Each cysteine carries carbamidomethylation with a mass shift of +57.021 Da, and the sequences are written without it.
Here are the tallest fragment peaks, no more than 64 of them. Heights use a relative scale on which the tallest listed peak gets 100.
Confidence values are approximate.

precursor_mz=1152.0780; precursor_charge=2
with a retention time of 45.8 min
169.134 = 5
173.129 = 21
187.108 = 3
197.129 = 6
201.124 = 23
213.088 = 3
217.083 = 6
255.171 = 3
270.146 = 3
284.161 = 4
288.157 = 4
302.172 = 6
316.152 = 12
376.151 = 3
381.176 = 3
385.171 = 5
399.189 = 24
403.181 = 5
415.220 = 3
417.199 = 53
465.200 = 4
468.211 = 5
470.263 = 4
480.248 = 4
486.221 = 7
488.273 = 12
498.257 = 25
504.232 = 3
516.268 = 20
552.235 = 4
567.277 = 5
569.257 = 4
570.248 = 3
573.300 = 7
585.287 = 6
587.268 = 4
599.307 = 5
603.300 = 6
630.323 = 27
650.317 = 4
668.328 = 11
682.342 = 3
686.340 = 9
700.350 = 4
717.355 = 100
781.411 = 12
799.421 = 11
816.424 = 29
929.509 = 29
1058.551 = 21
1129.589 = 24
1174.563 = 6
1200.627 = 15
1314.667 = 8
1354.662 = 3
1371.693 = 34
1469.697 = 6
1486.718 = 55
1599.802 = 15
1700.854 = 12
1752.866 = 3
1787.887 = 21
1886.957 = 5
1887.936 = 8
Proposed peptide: TVTDVSTIDGNAAELVSGRPVSD (prob. 99%)
Cleavages seen: 18 of 22
Neutral mass: 2302.141 Da
Order not fixed by the main ion series: T1-V2, P20-D23
Fragment ions:
169.134 → int PV-CO
173.129 → a2
187.108 → int VS
197.129 → int PV
201.124 → b2
217.083 → int TD
270.146 → int VST-H2O
284.161 → b3-H2O
288.157 → int VST
302.172 → b3
316.152 → int VTD
399.189 → b4-H2O
403.181 → int TDVS
415.220 → int VTDV
417.199 → b4
488.273 → a5
498.257 → b5-H2O
516.268 → b5
573.300 → y5
585.287 → b6-H2O
603.300 → b6
630.323 → y6
717.355 → y7
799.421 → b8-H2O
816.424 → y8
929.509 → y9
1058.551 → y10
1129.589 → y11
1174.563 → b12
1200.627 → y12
1314.667 → y13
1354.662 → y14-NH3
1371.693 → y14
1486.718 → y15
1599.802 → y16
1700.854 → y17
1787.887 → y18
1886.957 → b19

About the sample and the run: Species of origin: Homo sapiens. Fragment ions were generated by HCD.